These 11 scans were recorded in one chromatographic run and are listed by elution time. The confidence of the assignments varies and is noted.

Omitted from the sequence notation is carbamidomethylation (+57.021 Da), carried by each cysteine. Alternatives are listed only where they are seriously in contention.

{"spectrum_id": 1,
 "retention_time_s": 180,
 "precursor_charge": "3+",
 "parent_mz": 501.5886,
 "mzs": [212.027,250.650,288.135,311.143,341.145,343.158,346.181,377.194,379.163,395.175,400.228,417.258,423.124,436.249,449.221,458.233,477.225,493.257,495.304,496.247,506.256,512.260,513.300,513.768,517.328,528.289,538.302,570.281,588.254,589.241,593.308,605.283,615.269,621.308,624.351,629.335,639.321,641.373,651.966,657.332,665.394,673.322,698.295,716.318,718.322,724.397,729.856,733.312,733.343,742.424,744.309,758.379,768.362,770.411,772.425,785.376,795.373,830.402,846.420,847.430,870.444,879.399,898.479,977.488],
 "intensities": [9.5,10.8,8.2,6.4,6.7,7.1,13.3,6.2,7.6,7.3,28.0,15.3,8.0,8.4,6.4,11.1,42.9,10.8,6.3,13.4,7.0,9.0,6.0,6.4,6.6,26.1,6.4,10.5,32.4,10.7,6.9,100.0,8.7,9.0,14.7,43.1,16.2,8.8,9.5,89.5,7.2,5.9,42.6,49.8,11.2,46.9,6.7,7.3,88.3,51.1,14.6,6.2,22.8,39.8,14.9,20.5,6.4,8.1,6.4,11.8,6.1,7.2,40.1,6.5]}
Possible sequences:
* RKDQEIQQMNGR 0.99
Chemical formula: C59H103N23O21S
Calculated monoisotopic mass: 1501.7420 Da
Matched intensity: 58%
Observed mass: 1501.744 Da
Labelled peaks: [(346.181, "y3"), (477.225, "y4"), (605.283, "y5"), (733.343, "y6"), (846.420, "y7"), (400.228, "b3"), (528.289, "b4"), (657.332, "b5"), (770.411, "b6"), (898.479, "b7"), (513.768, "b8(2+)"), (588.254, "y5-NH3"), (716.318, "y6-NH3"), (639.321, "b5-H2O"), (377.194, "b6-NH3(2+)"), (570.281, "b9-H2O(2+)"), (629.335, "a5"), (742.424, "a6")]

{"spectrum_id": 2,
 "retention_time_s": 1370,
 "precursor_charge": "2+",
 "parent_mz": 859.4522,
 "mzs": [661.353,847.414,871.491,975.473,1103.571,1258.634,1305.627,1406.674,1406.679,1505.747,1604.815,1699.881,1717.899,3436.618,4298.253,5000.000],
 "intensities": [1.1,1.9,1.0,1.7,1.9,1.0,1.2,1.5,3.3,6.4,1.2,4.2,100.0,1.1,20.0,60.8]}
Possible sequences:
* LVVTSDKQGENSLAEK 0.90
Chemical formula: C72H124N20O28
Calculated monoisotopic mass: 1716.8894 Da
Matched intensity: 57%
Observed mass: 1716.890 Da
Labelled peaks: [(661.353, "y6"), (847.414, "y8"), (975.473, "y9"), (1103.571, "y10"), (1305.627, "y12"), (1406.674, "y13"), (1505.747, "y14"), (1604.815, "y15"), (871.491, "b8"), (1258.634, "b12"), (1717.899, "parent")]

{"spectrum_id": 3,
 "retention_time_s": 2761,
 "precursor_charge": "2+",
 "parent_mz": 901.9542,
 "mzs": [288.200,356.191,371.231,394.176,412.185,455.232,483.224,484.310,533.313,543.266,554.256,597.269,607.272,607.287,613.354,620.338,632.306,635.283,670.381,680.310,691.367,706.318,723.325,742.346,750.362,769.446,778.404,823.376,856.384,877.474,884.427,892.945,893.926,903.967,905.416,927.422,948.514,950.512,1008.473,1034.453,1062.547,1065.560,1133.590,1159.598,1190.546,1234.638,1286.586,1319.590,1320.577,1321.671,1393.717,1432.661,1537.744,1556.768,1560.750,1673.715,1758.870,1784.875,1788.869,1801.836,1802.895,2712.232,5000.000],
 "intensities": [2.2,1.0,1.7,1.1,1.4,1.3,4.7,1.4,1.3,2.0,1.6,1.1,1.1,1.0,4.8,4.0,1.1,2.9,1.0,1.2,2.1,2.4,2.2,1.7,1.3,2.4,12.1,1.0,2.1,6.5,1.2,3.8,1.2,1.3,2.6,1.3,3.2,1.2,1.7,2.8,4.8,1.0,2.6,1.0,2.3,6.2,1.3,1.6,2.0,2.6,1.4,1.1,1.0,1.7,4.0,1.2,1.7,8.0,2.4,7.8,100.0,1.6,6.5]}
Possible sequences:
* LEKLEGVENCDIDIR 0.90
Chemical formula: C75H127N21O28S
Calculated monoisotopic mass: 1801.8880 Da
Matched intensity: 53%
Observed mass: 1801.894 Da
Labelled peaks: [(288.200, "y2"), (905.416, "y7"), (1034.453, "y8"), (1190.546, "y10"), (1319.590, "y11"), (1432.661, "y12"), (1560.750, "y13"), (371.231, "b3"), (484.310, "b4"), (613.354, "b5"), (670.381, "b6"), (769.446, "b7"), (635.283, "b11-H2O(2+)"), (892.945, "parent-H2O(2+)"), (1802.895, "parent")]
Probable second peptide in the scan: FTYASTANAVSASSGITR, charge 2, m/z 902.45; its peaks: b3 412.185, b4 483.224, y6 620.338, y7 691.367, y8 778.404, b8 856.384, y9 877.474, b9 927.422, y10 948.514, y11 1062.547, y12 1133.590, y13 1234.638, y14 1321.671

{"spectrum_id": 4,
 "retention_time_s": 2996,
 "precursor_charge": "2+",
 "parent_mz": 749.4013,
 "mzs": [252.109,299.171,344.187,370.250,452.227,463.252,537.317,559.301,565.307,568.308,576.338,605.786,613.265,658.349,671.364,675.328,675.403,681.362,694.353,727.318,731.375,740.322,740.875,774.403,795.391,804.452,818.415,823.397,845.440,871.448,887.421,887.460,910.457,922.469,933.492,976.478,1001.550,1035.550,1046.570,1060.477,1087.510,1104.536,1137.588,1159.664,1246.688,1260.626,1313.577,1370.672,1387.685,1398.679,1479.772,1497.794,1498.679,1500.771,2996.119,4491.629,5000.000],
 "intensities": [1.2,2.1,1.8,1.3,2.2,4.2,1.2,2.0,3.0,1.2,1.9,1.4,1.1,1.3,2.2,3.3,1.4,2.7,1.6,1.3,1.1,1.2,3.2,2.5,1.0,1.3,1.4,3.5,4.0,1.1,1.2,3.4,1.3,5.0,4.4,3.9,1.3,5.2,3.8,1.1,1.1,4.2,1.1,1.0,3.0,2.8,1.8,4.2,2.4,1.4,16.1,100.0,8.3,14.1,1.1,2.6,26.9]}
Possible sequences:
* HNSLIEEVITQSK 0.99
Chemical formula: C64H108N18O23
Calculated monoisotopic mass: 1496.7835 Da
Matched intensity: 54%
Observed mass: 1496.788 Da
Labelled peaks: [(463.252, "y4"), (576.338, "y5"), (675.403, "y6"), (804.452, "y7"), (933.492, "y8"), (1046.570, "y9"), (1159.664, "y10"), (1246.688, "y11"), (252.109, "b2"), (452.227, "b4"), (565.307, "b5"), (694.353, "b6"), (823.397, "b7"), (922.469, "b8"), (1035.550, "b9"), (344.187, "y3-H2O"), (559.301, "y5-NH3"), (537.317, "a5"), (740.875, "parent-NH3(2+)"), (1497.794, "parent")]

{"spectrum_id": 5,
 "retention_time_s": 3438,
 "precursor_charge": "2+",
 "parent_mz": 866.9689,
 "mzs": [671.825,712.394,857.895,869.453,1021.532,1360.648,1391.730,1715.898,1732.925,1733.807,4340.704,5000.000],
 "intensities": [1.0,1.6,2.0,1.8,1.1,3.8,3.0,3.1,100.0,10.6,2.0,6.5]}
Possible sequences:
* LIDRVDGFNQSDLLK 0.60
Observed mass: 1731.923 Da
Labelled peaks: [(1021.532, "y9"), (1391.730, "y12"), (712.394, "b6"), (1360.648, "b12"), (671.825, "b12-H2O(2+)"), (1732.925, "parent")]

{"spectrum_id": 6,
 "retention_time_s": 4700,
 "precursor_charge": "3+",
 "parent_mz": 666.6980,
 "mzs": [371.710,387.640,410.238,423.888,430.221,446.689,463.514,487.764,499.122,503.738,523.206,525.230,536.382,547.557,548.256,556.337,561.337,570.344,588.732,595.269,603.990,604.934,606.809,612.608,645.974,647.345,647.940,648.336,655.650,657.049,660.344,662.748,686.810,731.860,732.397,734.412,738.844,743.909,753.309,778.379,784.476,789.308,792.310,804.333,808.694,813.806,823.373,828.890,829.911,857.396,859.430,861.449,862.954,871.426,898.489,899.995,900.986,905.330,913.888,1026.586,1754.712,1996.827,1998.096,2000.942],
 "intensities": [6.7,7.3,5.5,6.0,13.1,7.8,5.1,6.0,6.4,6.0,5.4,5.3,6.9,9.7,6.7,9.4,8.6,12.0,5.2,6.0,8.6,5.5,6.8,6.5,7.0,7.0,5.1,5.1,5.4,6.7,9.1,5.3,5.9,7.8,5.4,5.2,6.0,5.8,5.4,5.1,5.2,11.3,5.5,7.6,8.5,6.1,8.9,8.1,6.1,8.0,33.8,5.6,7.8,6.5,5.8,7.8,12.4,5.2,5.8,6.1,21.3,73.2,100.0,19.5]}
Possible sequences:
* AKLDEILDKLPDEFPVR 0.90
Chemical formula: C91H148N22O28
Calculated monoisotopic mass: 1997.0833 Da
Matched intensity: 32%
Observed mass: 1997.072 Da
Labelled peaks: [(647.345, "y5"), (859.430, "y7"), (430.221, "y7(2+)"), (899.995, "y15(2+)"), (898.489, "b8"), (1026.586, "b9"), (570.344, "b10(2+)"), (862.954, "b15(2+)"), (410.238, "b4-H2O"), (561.337, "b10-H2O(2+)"), (732.397, "b13-NH3(2+)"), (1998.096, "parent")]

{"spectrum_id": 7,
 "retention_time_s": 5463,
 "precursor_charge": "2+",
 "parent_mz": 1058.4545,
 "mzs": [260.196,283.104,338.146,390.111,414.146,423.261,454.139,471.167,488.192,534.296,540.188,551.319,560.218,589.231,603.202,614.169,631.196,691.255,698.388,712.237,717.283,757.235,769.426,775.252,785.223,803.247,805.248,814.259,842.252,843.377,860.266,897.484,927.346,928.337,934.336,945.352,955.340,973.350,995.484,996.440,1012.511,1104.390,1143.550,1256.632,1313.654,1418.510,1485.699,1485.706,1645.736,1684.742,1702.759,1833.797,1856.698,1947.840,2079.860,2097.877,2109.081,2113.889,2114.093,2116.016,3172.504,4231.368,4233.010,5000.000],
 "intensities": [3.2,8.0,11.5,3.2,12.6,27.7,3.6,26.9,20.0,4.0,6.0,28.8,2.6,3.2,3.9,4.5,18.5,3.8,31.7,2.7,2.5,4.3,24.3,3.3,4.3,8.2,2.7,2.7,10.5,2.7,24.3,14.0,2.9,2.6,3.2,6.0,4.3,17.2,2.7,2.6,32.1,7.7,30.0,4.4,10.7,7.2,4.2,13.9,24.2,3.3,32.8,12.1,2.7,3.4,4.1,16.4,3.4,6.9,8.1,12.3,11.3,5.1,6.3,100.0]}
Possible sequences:
* (pyro)-QGNMGCNGGLMDQAFEYIK 0.90
Chemical formula: C89H134N24O30S3
Calculated monoisotopic mass: 2114.8860 Da
Matched intensity: 30%
Observed mass: 2114.894 Da
Labelled peaks: [(260.196, "y2"), (423.261, "y3"), (1485.706, "y13"), (1645.736, "y14"), (1702.759, "y15"), (1833.797, "y16"), (1947.840, "y17"), (283.104, "b3"), (414.146, "b4"), (471.167, "b5"), (631.196, "b6"), (1856.698, "b17"), (534.296, "y4-H2O"), (995.484, "y8-H2O"), (1684.742, "y15-H2O"), (454.139, "b5-NH3"), (614.169, "b6-NH3"), (842.252, "b9-NH3"), (955.340, "b10-NH3"), (603.202, "a6")]

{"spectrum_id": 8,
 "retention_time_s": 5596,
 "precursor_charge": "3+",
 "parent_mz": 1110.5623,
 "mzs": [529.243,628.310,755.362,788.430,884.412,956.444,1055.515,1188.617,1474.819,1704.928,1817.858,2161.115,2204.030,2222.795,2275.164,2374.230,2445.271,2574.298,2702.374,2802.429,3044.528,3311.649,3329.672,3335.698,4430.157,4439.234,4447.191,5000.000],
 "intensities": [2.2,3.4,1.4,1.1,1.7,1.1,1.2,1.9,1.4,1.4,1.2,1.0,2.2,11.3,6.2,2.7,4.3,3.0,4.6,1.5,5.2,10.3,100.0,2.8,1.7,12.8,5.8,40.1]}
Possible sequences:
* WVNEVQEAVNNDNIMVQYHALGLLYQIR 0.90
Chemical formula: C149H229N41O44S
Calculated monoisotopic mass: 3328.6663 Da
Matched intensity: 59%
Observed mass: 3328.665 Da
Labelled peaks: [(1474.819, "y12"), (1704.928, "y14"), (2161.115, "y18"), (2275.164, "y19"), (2374.230, "y20"), (2445.271, "y21"), (2574.298, "y22"), (2702.374, "y23"), (3044.528, "y26"), (529.243, "b4"), (628.310, "b5"), (956.444, "b8"), (1055.515, "b9"), (3329.672, "parent")]

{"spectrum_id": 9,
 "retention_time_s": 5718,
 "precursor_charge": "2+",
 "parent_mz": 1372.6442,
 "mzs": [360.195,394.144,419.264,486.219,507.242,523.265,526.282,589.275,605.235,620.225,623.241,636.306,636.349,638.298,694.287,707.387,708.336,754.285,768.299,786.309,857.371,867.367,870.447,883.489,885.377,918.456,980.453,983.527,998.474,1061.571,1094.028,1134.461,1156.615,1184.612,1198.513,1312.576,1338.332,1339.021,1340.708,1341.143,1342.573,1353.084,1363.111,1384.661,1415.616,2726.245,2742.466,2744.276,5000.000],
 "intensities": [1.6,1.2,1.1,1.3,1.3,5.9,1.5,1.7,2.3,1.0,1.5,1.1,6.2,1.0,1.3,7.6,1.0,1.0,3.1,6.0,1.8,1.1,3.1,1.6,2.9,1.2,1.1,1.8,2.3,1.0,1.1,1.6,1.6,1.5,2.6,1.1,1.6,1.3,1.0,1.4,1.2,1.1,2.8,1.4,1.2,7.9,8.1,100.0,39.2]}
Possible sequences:
* ESYWGYVLSMGSTEGNLYALYNAR 0.90
Chemical formula: C124H178N30O39S
Calculated monoisotopic mass: 2743.2588 Da
Matched intensity: 62%
Observed mass: 2743.274 Da
Labelled peaks: [(360.195, "y3"), (523.265, "y4"), (636.349, "y5"), (707.387, "y6"), (870.447, "y7"), (983.527, "y8"), (1384.661, "y12"), (623.241, "b5"), (786.309, "b6"), (885.377, "b7"), (998.474, "b8"), (605.235, "b5-H2O"), (768.299, "b6-H2O"), (867.367, "b7-H2O"), (980.453, "b8-H2O"), (1198.513, "b10-H2O"), (1342.573, "b12-H2O"), (2744.276, "parent")]

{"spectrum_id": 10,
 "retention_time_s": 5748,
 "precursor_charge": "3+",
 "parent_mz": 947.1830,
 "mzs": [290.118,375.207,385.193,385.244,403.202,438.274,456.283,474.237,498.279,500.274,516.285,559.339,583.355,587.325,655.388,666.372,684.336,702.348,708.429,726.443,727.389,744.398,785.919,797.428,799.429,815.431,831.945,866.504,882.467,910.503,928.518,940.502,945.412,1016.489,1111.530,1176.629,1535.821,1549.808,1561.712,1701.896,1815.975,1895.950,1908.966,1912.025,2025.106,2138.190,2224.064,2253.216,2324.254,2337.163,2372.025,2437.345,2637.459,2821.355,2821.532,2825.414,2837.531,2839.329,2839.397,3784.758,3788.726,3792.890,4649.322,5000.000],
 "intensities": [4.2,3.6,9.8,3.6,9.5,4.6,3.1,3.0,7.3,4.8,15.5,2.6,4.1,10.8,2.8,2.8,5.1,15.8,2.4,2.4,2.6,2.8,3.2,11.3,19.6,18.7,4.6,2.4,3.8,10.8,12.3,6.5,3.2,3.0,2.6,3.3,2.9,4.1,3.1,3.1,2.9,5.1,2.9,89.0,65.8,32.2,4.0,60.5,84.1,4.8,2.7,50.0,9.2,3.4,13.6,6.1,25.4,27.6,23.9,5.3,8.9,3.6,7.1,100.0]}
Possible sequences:
* AMSILADILPIMAQNQGVRPGFVELR 0.90
Chemical formula: C126H211N35O35S2
Calculated monoisotopic mass: 2838.5248 Da
Matched intensity: 51%
Observed mass: 2838.527 Da
Labelled peaks: [(785.919, "y14(2+)"), (1701.896, "y15"), (1912.025, "y17"), (2025.106, "y18"), (2138.190, "y19"), (2253.216, "y20"), (2437.345, "y22"), (2637.459, "y24"), (290.118, "b3"), (403.202, "b4"), (516.285, "b5"), (587.325, "b6"), (702.348, "b7"), (815.431, "b8"), (928.518, "b9"), (385.193, "b4-H2O"), (498.279, "b5-H2O"), (684.336, "b7-H2O"), (797.428, "b8-H2O"), (910.503, "b9-H2O"), (375.207, "a4"), (385.244, "int. SILA")]

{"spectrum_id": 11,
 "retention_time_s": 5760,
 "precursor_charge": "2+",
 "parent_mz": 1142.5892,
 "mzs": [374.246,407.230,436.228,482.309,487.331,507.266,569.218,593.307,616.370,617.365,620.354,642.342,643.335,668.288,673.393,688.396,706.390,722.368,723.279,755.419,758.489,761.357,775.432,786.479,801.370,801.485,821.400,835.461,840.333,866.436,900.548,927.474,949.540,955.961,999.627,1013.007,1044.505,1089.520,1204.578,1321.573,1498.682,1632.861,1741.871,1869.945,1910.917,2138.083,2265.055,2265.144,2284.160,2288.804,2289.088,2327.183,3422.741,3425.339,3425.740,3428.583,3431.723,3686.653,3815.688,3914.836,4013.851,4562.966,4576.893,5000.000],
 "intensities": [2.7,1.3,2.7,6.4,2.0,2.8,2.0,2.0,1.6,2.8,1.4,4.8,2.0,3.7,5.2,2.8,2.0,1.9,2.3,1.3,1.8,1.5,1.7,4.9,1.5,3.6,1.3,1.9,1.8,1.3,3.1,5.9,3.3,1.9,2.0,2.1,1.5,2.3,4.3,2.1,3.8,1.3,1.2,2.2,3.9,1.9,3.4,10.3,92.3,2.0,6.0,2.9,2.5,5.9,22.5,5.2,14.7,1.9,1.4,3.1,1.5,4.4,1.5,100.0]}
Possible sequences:
* FLIIEGLYMNYGDICPLPR 0.65
* FLIIEGLYMNYGDLCPLPR 0.25
Leucine and isoleucine cannot be told apart here.
Observed mass: 2283.164 Da
Labelled peaks, assuming the first: [(482.309, "y4"), (642.342, "y5"), (755.419, "y6"), (927.474, "y8"), (1204.578, "y10"), (1498.682, "y12"), (1910.917, "y16"), (955.961, "y16(2+)"), (374.246, "b3"), (487.331, "b4"), (616.370, "b5"), (673.393, "b6"), (786.479, "b7"), (949.540, "b8"), (2284.160, "parent")]

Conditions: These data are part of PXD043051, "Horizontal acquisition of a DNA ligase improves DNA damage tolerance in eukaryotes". Species of origin: Adineta vaga. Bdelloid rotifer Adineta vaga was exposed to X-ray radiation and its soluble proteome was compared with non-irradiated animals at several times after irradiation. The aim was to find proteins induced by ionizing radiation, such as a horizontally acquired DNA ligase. The proteins were cleaved with trypsin. Spectra were acquired on timsTOF Pro.